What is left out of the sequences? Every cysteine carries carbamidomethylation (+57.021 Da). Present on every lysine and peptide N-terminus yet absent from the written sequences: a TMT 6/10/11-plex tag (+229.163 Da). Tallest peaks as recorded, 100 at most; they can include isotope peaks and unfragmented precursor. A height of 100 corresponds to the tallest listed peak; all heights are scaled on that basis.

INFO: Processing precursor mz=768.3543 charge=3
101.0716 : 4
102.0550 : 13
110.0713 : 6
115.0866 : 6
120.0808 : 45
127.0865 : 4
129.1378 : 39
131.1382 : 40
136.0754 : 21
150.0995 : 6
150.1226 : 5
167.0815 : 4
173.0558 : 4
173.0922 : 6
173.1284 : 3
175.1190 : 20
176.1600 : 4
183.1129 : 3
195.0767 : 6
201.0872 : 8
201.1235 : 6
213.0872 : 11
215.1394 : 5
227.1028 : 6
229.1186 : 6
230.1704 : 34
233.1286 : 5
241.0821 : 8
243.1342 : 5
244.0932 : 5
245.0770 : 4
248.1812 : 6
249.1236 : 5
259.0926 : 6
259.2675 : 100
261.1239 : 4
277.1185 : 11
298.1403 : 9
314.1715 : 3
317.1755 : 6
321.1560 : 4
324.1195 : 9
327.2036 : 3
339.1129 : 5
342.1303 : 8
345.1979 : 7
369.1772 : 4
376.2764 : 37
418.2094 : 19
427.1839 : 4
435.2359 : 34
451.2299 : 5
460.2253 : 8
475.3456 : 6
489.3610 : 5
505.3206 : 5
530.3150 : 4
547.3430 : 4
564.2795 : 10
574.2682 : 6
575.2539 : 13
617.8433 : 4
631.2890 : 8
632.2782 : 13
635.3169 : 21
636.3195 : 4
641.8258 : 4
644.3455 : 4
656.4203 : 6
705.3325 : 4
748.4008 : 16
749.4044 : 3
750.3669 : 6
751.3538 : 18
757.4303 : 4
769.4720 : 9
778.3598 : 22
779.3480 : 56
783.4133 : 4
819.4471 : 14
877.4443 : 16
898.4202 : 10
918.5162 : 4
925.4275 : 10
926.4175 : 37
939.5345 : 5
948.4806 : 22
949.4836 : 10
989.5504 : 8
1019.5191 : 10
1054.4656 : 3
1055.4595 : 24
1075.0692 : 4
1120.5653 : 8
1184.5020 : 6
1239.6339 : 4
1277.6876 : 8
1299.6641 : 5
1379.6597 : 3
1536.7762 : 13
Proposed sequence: DNDGFFEETAAEIAEPYR (confidence 0.90)
Modified residues: only the fixed ones | Elemental formula: C99[13C]4H148N23[15N]O36 | Calculated monoisotopic mass: 2302.0593 Da | Precursor mass error: -7.9 ppm | Share of listed intensity explained: 41% | Source protein: Uncharacterized protein YqfX (yqfX, P54481) | Residues: 29-46 | Taxon: Bacillus subtilis
Matched peaks: 102.06 is Imm-E, 120.08 is Imm-F, 129.14 is reporter ion, 131.14 is reporter ion, 136.08 is Imm-Y, 175.12 is y1, 230.17 is tag ion, 298.14 is AEP internal, 314.17 is AEI internal, 321.16 is y2-NH3, 345.20 is b1, 418.21 is y3-NH3, 435.24 is y3, 564.28 is y4, 574.27 is b3, 631.29 is b4, 635.32 is y5, 636.32 is y5 iso1, 748.40 is y6, 749.40 is y6 iso1, 750.37 is a5, 778.36 is b5, 877.44 is y7, 925.43 is b6, 948.48 is y8, 949.48 is y8 iso1, 1019.52 is y9, 1054.47 is b7, 1120.57 is y10

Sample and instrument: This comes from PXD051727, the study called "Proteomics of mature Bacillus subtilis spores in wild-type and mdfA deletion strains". Taxon: Bacillus subtilis PY79. The sample: strain: PY79; material: mature spores; extract: high pH reversed-phase peptide fraction; fraction: 1. Digestion enzyme: trypsin. Spectra were acquired on Orbitrap Fusion.